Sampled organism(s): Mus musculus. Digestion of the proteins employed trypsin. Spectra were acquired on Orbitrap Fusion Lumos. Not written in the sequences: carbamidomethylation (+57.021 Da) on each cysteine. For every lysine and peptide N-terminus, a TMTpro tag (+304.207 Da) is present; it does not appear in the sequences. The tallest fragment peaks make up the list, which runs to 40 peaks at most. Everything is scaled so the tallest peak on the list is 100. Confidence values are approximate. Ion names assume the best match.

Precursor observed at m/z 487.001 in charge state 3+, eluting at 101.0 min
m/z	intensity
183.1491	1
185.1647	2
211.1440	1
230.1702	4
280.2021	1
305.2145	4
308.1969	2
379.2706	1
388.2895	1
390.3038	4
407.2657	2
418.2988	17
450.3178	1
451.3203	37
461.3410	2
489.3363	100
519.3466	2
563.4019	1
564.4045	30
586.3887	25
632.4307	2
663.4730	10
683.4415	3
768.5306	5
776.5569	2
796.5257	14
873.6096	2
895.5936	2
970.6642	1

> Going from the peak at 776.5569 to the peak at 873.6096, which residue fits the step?
Delta = 97.0527; match: proline (P) (residue mass 97.0528).

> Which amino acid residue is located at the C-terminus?
K = lysine.

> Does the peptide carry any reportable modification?
No modifications to list.

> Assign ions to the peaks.
183.1491 int PL-CO, 211.1440 int PL, 305.2145 intact tag, 308.1969 int PPL, 390.3038 a1+, 407.2657 int PPLV, 418.2988 b1+, 451.3203 y1+, 461.3410 a2+, 489.3363 b2+, 564.4045 y2+, 586.3887 b3+, 663.4730 y3+, 683.4415 b4+, 768.5306 a5+, 776.5569 y4+, 796.5257 b5+, 873.6096 y5+, 895.5936 b6+, 970.6642 y6+

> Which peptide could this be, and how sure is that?
LAPPLVIK
Confidence: 99%